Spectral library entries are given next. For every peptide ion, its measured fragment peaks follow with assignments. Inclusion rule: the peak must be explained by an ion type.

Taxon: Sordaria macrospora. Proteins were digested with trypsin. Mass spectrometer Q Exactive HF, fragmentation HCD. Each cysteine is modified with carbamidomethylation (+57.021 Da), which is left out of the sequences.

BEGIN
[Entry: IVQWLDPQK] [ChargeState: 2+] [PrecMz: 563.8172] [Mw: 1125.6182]
Mass  RelativeIntensity %  Ion
84.045  17  Imm-Q-NH3
84.082  14  Imm-K-NH3
86.097  94  Imm-L/I
101.072  23  Imm-Q
129.103  19  y(1)-H2O
130.086  8  y(1)-NH3
147.113  14  y(1)
159.092  2  Imm-W
185.165  57  a(2)
201.124  32  int(LD-CO)
213.160  20  b(2)
226.119  27  int(PQ)
228.136  8  int(VQ)
229.119  18  int(LD)
258.146  8  y(2)-NH3
275.172  4  y(2)
315.144  3  int(QW)
341.219  8  b(3)
354.215  3  y(3)-H2O
372.225  100  y(3)
487.253  22  y(4)
600.337  12  y(5)
786.417  22  y(6)
896.458  4  y(7)-H2O
897.454  15  y(7)-NH3
914.475  8  y(7)
END
Probability: 99%